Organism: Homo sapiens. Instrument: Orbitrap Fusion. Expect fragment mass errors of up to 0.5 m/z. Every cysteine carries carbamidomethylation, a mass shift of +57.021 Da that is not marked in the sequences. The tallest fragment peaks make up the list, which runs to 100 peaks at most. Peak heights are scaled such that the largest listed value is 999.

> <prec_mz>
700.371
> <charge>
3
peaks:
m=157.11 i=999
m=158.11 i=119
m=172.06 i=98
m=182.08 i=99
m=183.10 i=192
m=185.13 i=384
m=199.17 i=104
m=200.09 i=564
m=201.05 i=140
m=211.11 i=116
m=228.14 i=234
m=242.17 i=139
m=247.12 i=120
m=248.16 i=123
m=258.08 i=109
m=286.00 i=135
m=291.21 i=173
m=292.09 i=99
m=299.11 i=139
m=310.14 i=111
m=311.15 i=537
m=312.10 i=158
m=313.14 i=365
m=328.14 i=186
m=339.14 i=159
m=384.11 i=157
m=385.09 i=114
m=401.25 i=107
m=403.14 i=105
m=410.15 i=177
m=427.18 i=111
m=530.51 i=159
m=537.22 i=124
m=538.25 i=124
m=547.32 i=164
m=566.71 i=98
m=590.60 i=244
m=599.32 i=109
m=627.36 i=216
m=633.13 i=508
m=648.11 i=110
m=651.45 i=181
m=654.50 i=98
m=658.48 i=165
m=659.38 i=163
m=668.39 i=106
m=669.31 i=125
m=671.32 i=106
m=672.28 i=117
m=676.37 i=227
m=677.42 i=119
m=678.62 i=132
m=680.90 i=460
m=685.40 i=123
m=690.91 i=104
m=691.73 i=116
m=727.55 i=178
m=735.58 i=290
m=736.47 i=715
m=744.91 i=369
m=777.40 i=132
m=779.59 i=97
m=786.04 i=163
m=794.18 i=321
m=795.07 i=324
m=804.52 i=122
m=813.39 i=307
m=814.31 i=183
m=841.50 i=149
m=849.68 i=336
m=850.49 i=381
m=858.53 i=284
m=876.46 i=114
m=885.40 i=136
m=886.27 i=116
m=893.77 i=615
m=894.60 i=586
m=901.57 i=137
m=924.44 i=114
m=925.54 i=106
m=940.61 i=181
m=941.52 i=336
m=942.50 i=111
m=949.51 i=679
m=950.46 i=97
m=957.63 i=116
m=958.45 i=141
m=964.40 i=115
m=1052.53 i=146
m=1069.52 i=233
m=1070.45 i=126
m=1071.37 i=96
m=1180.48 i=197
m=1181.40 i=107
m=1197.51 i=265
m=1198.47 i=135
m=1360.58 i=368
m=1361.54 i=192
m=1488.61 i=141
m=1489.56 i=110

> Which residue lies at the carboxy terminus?
K, lysine.

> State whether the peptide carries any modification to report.
Yes, it has a heavy SILAC label on K16 and a heavy SILAC label on K17.

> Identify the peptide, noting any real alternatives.
ALQAQVQYQQQHEQQK(+8.01)K(+8.01) (prob. 99%)

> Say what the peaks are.
157.11 is a2, 893.77 is y14++, 680.90 is y10++, 185.13 is b2, 744.91 is y11++, 1360.58 is y10, 313.14 is b3, 941.52 is y7, 794.18 is y12++, 813.39 is y6, 858.53 is y13++, 1197.51 is y9, 1069.52 is y8, 676.37 is y5, 1361.54 is y10 isotope, 814.31 is y6 isotope, 291.21 is y2, 547.32 is y4, 384.11 is b4, 1052.53 is y8-NH3, 958.45 is y15++, 1488.61 is y11, 1198.47 is y9 isotope, 1070.45 is y8 isotope, 677.42 is y5 isotope, 924.44 is y7-NH3, 942.50 is y7 isotope, 1489.56 is y11 isotope, 599.32 is y9++, 401.25 is y3-H2O